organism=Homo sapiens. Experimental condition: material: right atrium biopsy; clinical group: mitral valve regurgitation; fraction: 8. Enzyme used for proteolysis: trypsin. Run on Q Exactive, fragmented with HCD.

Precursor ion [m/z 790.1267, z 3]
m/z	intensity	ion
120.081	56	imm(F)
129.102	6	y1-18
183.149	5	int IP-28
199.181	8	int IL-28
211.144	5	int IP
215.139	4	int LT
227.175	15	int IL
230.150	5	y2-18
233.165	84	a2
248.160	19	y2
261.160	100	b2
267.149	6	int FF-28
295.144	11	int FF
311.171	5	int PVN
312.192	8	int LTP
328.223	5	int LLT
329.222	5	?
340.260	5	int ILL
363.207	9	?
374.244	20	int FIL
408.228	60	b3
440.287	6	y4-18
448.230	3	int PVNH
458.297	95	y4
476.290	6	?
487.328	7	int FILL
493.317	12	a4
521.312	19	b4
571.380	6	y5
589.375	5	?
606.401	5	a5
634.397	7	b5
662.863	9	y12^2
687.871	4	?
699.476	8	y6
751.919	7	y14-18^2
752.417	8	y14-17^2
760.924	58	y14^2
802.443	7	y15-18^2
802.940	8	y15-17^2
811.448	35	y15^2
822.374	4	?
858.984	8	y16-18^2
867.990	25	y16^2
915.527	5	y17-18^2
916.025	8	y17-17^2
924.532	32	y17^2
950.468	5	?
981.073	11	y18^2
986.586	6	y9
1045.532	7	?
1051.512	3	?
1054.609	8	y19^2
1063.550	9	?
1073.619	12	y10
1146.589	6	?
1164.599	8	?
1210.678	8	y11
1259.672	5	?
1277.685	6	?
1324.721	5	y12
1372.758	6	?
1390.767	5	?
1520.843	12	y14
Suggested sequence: LFFILLTPVNHSTADKIPLTK - 99%
Modifications: none
Elemental formula: C113H182N26O29
Intensity explained: 90%
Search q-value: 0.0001
From protein: Intermembrane lipid transfer protein VPS13A (VPS13A, Q96RL7)
Protein positions: 1938-1958
Species: Homo sapiens
Observed mass: 2367.358 Da
Residues whose order the peaks leave open: L1-F2, P8-V9, T13-D15, P18-L19, T20-K21